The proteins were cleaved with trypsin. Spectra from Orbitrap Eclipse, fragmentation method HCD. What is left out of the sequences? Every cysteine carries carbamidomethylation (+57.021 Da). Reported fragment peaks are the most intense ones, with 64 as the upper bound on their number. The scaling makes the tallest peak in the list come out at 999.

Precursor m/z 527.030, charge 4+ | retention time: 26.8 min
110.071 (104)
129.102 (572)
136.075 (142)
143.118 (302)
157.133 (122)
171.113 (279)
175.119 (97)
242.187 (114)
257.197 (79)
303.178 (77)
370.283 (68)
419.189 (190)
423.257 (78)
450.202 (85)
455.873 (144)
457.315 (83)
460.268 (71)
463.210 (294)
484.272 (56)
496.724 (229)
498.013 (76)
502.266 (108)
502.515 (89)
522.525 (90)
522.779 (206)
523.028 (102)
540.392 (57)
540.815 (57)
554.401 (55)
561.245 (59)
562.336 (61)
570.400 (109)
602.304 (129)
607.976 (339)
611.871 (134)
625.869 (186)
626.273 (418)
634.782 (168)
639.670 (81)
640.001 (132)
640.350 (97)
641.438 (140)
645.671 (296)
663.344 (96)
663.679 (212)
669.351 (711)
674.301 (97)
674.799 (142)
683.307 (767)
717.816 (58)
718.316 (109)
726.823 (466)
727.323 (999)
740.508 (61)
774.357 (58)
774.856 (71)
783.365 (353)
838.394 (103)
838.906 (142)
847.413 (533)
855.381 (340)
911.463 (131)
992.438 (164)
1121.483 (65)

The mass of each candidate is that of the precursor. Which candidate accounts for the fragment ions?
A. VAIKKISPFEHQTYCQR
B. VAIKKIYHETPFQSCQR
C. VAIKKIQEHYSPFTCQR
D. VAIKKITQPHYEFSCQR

Option A.

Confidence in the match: 99%
Fragment annotation:
- 110.071: immonium H
- 136.075: immonium Y
- 143.118: a2
- 171.113: b2
- 175.119: y1
- 242.187: internal IK
- 257.197: internal KK
- 303.178: y2
- 370.283: internal IKK
- 419.189: y6-H2O 2+
- 455.873: y10 3+
- 457.315: internal KKIS
- 460.268: b12 3+
- 463.210: y3
- 496.724: y7 2+
- 502.266: y16 4+
- 502.515: y16 4+ isotope
- 522.525: p-H2O 4+
- 522.779: p-NH3 4+
- 523.028: p-NH3 4+ isotope
- 540.392: b5
- 561.245: y8 2+
- 607.976: y14 3+
- 625.869: b11 2+
- 626.273: y4
- 634.782: y9 2+
- 645.671: y15 3+
- 669.351: y16 3+
- 674.301: y10-H2O 2+
- 674.799: y10-NH3 2+
- 683.307: y10 2+
- 717.816: y11-H2O 2+
- 718.316: y11-NH3 2+
- 726.823: y11 2+
- 727.323: y5
- 740.508: b7
- 774.357: y12-H2O 2+
- 774.856: y12-NH3 2+
- 783.365: y12 2+
- 838.906: y13-NH3 2+
- 847.413: y13 2+
- 855.381: y6
- 911.463: y14 2+
- 992.438: y7
- 1121.483: y8